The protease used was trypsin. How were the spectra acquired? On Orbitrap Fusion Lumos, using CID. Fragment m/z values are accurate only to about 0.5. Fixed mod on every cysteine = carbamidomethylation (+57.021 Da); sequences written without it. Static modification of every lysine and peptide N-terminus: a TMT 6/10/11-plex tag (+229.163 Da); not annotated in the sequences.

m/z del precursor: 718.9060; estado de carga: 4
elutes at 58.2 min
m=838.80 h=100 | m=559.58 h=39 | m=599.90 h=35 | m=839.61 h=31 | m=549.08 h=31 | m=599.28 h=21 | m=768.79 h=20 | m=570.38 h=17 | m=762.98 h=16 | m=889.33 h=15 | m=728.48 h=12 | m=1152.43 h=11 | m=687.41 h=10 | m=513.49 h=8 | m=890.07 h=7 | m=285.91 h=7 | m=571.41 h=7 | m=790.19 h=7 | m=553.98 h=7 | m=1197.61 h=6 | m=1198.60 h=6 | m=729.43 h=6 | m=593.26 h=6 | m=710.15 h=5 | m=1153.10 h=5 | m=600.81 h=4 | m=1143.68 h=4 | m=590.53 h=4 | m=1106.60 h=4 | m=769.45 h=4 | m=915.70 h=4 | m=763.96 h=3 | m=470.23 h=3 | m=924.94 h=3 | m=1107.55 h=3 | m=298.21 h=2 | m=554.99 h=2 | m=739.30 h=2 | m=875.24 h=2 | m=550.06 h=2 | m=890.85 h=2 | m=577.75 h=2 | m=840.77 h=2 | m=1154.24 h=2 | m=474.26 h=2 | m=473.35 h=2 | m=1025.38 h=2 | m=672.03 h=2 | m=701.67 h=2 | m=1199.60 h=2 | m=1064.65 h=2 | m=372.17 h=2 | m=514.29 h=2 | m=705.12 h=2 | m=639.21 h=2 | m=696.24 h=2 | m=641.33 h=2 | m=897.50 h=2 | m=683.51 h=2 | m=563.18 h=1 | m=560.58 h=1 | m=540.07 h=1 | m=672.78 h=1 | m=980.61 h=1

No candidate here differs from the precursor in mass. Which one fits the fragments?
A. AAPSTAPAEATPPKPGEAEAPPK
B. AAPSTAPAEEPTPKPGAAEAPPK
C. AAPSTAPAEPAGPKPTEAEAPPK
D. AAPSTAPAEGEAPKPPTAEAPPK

A = AAPSTAPAEATPPKPGEAEAPPK. Ion types: b and y; matched: 20 for A, 13 for B, 14 for C and 12 for D.

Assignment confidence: 0.99
Assignments:
y3 +PPK 570.38
y3(2+) 285.91
y11(2+) 790.19
y12(2+) +P 838.80
y12(3+) 559.58
y13(2+) +T 889.33
b6 728.48
b9(2+) +PAE 513.49
b10(2+) +A 549.08
b11 +T 1197.61
b11(2+) 599.28
b14(2+) +PPK 875.24
b20(2+) 1152.43
y9-H2O 1106.60
b13-H2O(2+) 687.41
y3+i 571.41
b6+i 729.43